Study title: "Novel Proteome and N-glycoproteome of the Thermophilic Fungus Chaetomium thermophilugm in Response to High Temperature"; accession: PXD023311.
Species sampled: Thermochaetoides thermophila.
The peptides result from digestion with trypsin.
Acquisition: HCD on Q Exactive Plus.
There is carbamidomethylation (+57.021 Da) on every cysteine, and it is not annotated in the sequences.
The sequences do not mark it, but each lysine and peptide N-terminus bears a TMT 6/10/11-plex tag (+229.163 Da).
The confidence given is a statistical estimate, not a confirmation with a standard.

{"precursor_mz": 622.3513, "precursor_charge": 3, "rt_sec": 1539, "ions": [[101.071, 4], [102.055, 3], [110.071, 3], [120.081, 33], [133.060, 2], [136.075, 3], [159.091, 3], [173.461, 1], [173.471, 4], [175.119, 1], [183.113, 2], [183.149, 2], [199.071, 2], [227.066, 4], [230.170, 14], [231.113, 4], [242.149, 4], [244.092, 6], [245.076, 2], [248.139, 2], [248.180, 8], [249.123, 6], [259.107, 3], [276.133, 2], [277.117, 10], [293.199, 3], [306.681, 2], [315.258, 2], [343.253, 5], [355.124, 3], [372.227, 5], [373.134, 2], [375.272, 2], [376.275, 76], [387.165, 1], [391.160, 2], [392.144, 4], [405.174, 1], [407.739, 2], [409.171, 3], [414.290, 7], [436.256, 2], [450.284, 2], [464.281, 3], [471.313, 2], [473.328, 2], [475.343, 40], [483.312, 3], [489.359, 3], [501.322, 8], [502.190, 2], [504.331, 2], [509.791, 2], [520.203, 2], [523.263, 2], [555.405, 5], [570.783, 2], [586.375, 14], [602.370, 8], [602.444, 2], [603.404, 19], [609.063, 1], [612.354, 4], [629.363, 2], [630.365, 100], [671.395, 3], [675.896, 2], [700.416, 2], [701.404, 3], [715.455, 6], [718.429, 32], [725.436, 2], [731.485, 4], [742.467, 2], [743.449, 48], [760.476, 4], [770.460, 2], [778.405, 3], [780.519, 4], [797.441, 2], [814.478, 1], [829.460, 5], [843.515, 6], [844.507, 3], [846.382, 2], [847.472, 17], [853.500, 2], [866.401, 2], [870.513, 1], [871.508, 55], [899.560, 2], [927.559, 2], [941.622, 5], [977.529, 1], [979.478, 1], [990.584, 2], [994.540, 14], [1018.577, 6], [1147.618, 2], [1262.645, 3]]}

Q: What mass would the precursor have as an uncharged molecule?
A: In daltons, 1864.032, from (m/z − 1.00728) × 3.

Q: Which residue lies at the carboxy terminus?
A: It is lysine (K).

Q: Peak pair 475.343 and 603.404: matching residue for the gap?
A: gap=128.061; residue=glutamine (Q); residue mass=128.059

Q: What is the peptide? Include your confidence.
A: LASEIQFEDQVK (0.99)

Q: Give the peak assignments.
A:
376.275,y1
475.343,y2
603.404,y3
718.429,y4
847.472,y5
994.540,y6
343.253,b1
414.290,b2
501.322,b3
630.365,b4
743.449,b5
871.508,b6
1018.577,b7
1147.618,b8
1262.645,b9
586.375,y3-NH3
700.416,y4-H2O
701.404,y4-NH3
829.460,y5-H2O
483.312,b3-H2O
612.354,b4-H2O
725.436,b5-H2O
853.500,b6-H2O
315.258,a1
473.328,a3
602.370,a4
715.455,a5
843.515,a6
990.584,a7
227.066,internal-ED-H2O
242.149,internal-IQ
244.092,internal-DQ
245.076,internal-ED
248.139,internal-QF-CO
249.123,internal-FE-CO
259.107,internal-FE-H2O
276.133,internal-QF
277.117,internal-FE
355.124,internal-EDQ-H2O
373.134,internal-EDQ
387.165,internal-QFE-H2O
392.144,internal-FED
405.174,internal-QFE
520.203,internal-QFED
101.071,imm Q
102.055,imm E
120.081,imm F
230.170,tag ion

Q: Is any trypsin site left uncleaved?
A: No missed sites.